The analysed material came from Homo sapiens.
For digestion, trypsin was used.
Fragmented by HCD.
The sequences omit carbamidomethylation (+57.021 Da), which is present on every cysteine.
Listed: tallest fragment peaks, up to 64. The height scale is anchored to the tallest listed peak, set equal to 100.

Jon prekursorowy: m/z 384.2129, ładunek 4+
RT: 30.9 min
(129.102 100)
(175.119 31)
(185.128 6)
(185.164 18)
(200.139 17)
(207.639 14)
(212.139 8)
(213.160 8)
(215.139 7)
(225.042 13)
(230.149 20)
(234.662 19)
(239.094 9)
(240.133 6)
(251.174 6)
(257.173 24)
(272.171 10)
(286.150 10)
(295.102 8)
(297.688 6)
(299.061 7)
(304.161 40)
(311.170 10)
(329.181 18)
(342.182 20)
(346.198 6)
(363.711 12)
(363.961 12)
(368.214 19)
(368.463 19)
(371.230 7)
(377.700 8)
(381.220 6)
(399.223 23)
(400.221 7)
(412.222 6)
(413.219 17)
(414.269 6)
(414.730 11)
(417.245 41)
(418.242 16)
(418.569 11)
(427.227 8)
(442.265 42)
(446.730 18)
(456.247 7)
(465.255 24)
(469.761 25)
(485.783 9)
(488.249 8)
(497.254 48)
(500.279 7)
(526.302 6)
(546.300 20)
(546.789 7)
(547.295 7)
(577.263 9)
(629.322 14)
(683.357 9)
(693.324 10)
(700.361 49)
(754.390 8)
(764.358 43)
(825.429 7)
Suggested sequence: AKELVTKAEM[Oxidation]LER (confidence 99%)
PTMs: oxidation on M10 | Precursor mass error: -0.5 ppm | Share of listed intensity explained: 50% | Bond coverage: 11 of 12 | Species: Homo sapiens | Neutral mass: 1532.822 Da | Order not shown by the fragments: A1-K2
Annotated peaks:
(129.102 100) (unassigned)
(175.119 31) (y1)
(185.128 6) (unassigned)
(185.164 18) (unassigned)
(200.139 17) (b2)
(207.639 14) (unassigned)
(212.139 8) (unassigned)
(213.160 8) (unassigned)
(215.139 7) (unassigned)
(225.042 13) (unassigned)
(230.149 20) (unassigned)
(234.662 19) (unassigned)
(239.094 9) (unassigned)
(240.133 6) (unassigned)
(251.174 6) (unassigned)
(257.173 24) (unassigned)
(272.171 10) (unassigned)
(286.150 10) (y2-H2O)
(295.102 8) (unassigned)
(297.688 6) (unassigned)
(299.061 7) (unassigned)
(304.161 40) (y2)
(311.170 10) (b3-H2O)
(329.181 18) (b3)
(342.182 20) (unassigned)
(346.198 6) (unassigned)
(363.711 12) (unassigned)
(363.961 12) (unassigned)
(368.214 19) (prec-CH4SO^4)
(368.463 19) (prec-CH4SO^4+i)
(371.230 7) (int KEL)
(377.700 8) (unassigned)
(381.220 6) (unassigned)
(399.223 23) (unassigned)
(400.221 7) (y3-NH3)
(412.222 6) (unassigned)
(413.219 17) (unassigned)
(414.269 6) (a4)
(414.730 11) (y7-CH4SO^2)
(417.245 41) (y3)
(418.242 16) (unassigned)
(418.569 11) (unassigned)
(427.227 8) (unassigned)
(442.265 42) (b4)
(446.730 18) (y7^2)
(456.247 7) (unassigned)
(465.255 24) (y8-CH4SO^2)
(469.761 25) (unassigned)
(485.783 9) (b9^2)
(488.249 8) (y8-H2O^2)
(497.254 48) (y8^2)
(500.279 7) (y4-CH4SO)
(526.302 6) (unassigned)
(546.300 20) (unassigned)
(546.789 7) (y9^2)
(547.295 7) (y9^2+i)
(577.263 9) (unassigned)
(629.322 14) (y5-CH4SO)
(683.357 9) (unassigned)
(693.324 10) (y5)
(700.361 49) (y6-CH4SO)
(754.390 8) (unassigned)
(764.358 43) (y6)
(825.429 7) (unassigned)